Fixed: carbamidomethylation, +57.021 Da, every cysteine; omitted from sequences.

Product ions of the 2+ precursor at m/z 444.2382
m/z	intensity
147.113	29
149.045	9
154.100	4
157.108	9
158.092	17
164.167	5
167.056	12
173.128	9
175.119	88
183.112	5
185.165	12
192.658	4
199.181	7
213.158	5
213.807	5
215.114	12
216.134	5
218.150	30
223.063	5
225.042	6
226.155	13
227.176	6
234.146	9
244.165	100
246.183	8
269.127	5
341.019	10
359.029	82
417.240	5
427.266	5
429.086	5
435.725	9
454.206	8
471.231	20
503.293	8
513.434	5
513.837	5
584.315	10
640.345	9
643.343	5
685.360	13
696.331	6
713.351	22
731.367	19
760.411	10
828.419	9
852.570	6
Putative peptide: RGQELER (prob. 90%)
Modifications: none
Elemental formula: C35H62N14O13
Error: -0.3 ppm
Intensity explained: 32%
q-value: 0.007
Observed mass: 886.462 Da
Peak identities: 175.119 = y(1); 731.367 = y(6); 471.231 = b(4); 584.315 = b(5); 713.351 = b(6); 157.108 = y(1)-H2O; 158.092 = y(1)-NH3; 454.206 = b(4)-NH3; 696.331 = b(6)-NH3; 685.360 = a(6); 435.725 = precursor-NH3++

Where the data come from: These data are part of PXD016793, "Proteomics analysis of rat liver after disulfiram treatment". organism=Rattus norvegicus. Conditions of this sample: strain: Sprague-Dawley; material: liver; treatment: none (standard diet alone); dose: 0 mg/kg body weight; medium: standard diet; time: 12 weeks. Enzyme: trypsin. Spectra were acquired by HCD fragmentation; the instrument was Q Exactive.